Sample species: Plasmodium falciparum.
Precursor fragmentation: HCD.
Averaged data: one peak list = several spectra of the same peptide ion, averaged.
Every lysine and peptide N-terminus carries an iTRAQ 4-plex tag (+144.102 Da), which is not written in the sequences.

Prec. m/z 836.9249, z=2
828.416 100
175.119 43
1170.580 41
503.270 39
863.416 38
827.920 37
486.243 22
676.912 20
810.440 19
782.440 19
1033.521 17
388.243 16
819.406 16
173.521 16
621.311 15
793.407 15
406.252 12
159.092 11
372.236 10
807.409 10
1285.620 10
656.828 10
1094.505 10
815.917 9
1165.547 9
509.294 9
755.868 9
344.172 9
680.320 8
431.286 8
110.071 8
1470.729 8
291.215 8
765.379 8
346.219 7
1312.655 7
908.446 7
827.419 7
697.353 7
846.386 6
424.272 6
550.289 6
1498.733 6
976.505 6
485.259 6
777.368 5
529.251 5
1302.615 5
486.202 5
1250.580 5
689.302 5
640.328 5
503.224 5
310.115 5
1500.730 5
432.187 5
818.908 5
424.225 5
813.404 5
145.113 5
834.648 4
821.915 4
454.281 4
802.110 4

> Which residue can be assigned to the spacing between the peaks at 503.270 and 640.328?
The peaks are 137.058 apart, matching histidine (H) with residue mass 137.059.

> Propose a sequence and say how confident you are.
SRDHGLPGYNAWR, confident

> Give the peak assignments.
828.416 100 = precursor-NH3²⁺
175.119 43 = y1
1170.580 41 = y10
503.270 39 = b3
863.416 38 = y7
827.920 37 = precursor-H2O²⁺
486.243 22 = b3-NH3
676.912 20 = none
810.440 19 = b6
782.440 19 = a6
1033.521 17 = y9
388.243 16 = b2
819.406 16 = none
173.521 16 = none
621.311 15 = b10²⁺
793.407 15 = b6-NH3
406.252 12 = none
159.092 11 = Imm-W
372.236 10 = none
807.409 10 = none
1285.620 10 = y11
656.828 10 = b11²⁺
1094.505 10 = none
815.917 9 = none
1165.547 9 = none
509.294 9 = none
755.868 9 = none
344.172 9 = y2-NH3
680.320 8 = b5-NH3
431.286 8 = none
110.071 8 = Imm-H
1470.729 8 = a12
291.215 8 = none
765.379 8 = none
346.219 7 = none
1312.655 7 = b11
908.446 7 = none
827.419 7 = none
697.353 7 = b5
846.386 6 = y7-NH3
424.272 6 = none
550.289 6 = none
1498.733 6 = b12
976.505 6 = y8
485.259 6 = b3-H2O
777.368 5 = none
529.251 5 = y4-NH3
1302.615 5 = none
486.202 5 = none
1250.580 5 = none
689.302 5 = int. PGYNAW
640.328 5 = b4
503.224 5 = int. PGYNA
310.115 5 = int. DHG
1500.730 5 = none
432.187 5 = int. PGYN
818.908 5 = none
424.225 5 = none
813.404 5 = none
145.113 5 = none
834.648 4 = none
821.915 4 = none
454.281 4 = none
802.110 4 = none

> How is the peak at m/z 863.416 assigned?
mz=863.416; ion=y7; description=the last 7 residues (PGYNAWR), charge 1+

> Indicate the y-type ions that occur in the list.
y1, y7, y8, y9, y10 and y11.

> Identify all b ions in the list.
b2, b3, b4, b5, b6, b10, b11 and b12.